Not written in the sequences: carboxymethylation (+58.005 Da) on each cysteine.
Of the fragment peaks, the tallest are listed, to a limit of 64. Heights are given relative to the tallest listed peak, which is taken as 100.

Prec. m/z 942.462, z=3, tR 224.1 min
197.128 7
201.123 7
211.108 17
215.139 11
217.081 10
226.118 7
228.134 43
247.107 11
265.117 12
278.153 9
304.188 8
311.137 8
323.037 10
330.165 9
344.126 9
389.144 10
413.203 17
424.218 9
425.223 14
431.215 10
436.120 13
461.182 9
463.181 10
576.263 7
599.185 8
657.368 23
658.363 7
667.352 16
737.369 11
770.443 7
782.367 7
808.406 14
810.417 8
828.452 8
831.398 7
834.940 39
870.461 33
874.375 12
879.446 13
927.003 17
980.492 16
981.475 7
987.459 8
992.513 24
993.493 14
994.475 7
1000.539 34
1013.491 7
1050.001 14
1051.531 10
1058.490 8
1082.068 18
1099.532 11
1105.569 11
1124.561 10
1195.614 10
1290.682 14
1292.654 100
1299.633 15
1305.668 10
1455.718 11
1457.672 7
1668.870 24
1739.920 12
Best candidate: VQCCLYFIAPSGHGLKPLDIEFMK 99%
Elemental formula: C129H197N29O36S3 | Monoisotopic mass: 2824.3638 Da | Bond coverage: 12 of 23
Fragment annotation:
  211.108 b2-NH3
  228.134 b2
  278.153 y2
  389.144 b3
  425.223 y3
  436.120 internal CCL
  599.185 internal CCLY
  667.352 y5
  782.367 y6
  834.940 y15 2+
  870.461 y16 2+
  927.003 y17 2+
  992.513 y8
  1000.539 y18 2+
  1013.491 b18-H2O 2+
  1082.068 y19 2+
  1299.633 y22 2+
  1668.870 y15
  1739.920 y16

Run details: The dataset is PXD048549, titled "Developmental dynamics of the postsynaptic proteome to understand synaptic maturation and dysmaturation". Species in the dataset: Callithrix jacchus and Mus musculus. Sample conditions: health: normal; time: adult; extract: postsynaptic density fraction. Proteolysis: trypsin. MS instrument: Q Exactive HF-X | fragmentation: HCD.